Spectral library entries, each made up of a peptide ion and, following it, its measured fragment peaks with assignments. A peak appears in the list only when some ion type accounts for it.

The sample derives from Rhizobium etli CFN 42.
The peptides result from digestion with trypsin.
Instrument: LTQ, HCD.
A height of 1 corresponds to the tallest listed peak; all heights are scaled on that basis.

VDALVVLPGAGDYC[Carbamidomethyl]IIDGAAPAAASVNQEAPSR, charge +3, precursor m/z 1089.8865
(169.098;0.055) AP internal
(175.120;0.070) y1
(240.136;0.074) AAP internal
(284.198;0.045) ALV internal
(286.141;0.104) b3
(300.157;0.063) DAL internal
(311.173;0.052) AAPA internal
(359.206;0.184) y3
(371.231;0.048) a4
(398.169;0.068) PGAGD internal
(399.226;0.247) b4
(430.244;0.108) y4
(498.295;0.303) b5
(597.364;0.179) b6
(649.332;0.092) y13^2
(710.449;0.088) b7
(801.390;0.130) y7
(900.459;0.077) y8
(987.491;0.172) y9
(1058.528;0.177) y10
(1129.566;0.133) y11
(1200.600;0.064) y12
(1279.614;0.080) y26^2
(1297.657;1.000) y13
(1368.695;0.155) y14
(1496.756;0.096) y16
(1611.781;0.065) y17
Estimated confidence: secure